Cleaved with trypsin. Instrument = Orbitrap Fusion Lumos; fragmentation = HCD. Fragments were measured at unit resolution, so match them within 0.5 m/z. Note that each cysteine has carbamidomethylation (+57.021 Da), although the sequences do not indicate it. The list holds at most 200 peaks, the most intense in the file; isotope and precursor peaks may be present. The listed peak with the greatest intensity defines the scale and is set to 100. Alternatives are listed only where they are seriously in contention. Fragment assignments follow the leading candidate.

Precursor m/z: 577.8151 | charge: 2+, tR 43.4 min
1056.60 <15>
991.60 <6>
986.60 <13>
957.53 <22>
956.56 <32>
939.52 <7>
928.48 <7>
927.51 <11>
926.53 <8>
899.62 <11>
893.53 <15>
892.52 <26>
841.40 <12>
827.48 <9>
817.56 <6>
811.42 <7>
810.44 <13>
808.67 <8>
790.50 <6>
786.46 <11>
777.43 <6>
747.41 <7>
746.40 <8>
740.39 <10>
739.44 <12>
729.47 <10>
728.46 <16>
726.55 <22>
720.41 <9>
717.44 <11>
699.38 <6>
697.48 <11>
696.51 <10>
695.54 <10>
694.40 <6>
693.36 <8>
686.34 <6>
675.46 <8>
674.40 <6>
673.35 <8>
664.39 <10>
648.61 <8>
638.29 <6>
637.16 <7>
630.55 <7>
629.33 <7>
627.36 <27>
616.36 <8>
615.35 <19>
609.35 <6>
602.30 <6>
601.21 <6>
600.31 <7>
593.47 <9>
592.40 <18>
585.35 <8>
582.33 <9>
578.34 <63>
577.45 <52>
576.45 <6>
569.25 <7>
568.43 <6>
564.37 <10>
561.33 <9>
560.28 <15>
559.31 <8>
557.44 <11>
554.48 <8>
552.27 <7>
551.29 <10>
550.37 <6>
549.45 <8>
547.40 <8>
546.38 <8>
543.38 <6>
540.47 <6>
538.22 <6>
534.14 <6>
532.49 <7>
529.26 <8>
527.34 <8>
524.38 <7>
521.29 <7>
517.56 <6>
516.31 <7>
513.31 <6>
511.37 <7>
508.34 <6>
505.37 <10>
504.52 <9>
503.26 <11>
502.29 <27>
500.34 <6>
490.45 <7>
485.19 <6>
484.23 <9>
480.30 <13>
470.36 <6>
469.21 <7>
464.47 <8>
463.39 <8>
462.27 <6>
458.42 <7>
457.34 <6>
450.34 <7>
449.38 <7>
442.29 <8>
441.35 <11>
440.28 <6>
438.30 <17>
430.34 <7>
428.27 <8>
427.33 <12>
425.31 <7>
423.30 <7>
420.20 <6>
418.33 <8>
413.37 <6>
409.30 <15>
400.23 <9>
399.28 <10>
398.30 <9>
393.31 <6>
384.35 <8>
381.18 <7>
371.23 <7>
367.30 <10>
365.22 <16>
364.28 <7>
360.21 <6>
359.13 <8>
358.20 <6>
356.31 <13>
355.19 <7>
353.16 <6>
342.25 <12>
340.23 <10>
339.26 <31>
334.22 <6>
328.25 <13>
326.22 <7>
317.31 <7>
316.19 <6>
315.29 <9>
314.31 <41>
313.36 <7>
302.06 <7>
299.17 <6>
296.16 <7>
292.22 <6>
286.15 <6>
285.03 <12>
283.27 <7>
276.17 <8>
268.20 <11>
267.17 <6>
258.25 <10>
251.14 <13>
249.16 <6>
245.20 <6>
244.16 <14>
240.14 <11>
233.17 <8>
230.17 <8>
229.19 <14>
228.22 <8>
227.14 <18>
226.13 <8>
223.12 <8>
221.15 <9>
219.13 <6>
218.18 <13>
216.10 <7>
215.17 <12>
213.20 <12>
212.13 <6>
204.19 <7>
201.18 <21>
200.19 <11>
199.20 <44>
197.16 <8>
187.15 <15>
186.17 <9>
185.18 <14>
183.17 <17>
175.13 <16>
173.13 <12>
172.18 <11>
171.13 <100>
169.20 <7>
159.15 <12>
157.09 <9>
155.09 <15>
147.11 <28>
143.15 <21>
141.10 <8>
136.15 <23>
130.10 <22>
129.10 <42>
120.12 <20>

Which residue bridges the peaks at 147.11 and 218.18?
Subtraction gives 71.07, which matches the residue mass of alanine (A) (71.04).

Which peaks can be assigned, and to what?
147.11 → y1+ +Q
218.18 → y2+ +A
365.22 → y3+ +M[+15.9949]
502.29 → y4+ +H
615.35 → y5+ +L
728.46 → y6+ +L
956.56 → y8+ +DL
199.20 → b2+ +VV
314.31 → b3+ +D
427.33 → b4+ +L
540.47 → b5+ +L
790.50 → b7+ +LH
129.10 → y1-H2O+
201.18 → y2-NH3+
484.23 → y4-H2O+
939.52 → y8-NH3+
409.30 → b4-H2O+
171.13 → a2+
399.28 → a4+
503.26 → y4+ isotope
616.36 → y5+ isotope
729.47 → y6+ isotope
957.53 → y8+ isotope

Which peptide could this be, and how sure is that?
VVDLLLHM[+15.9949]AQ, probability 0.99

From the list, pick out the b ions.
b2, b3, b4, b5 and b7.

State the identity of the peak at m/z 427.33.
The ion observed at m/z 427.33 is b4+. It represents the first 4 residues (VVDL), charge 1+.

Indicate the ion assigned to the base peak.
At m/z 171.13 the ion is a2+, which denotes the first 2 residues (VV), charge 1+, minus CO.

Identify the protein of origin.
Glyceraldehyde-3-phosphate dehydrogenase (A0A913WWP2), residues 324 to 333.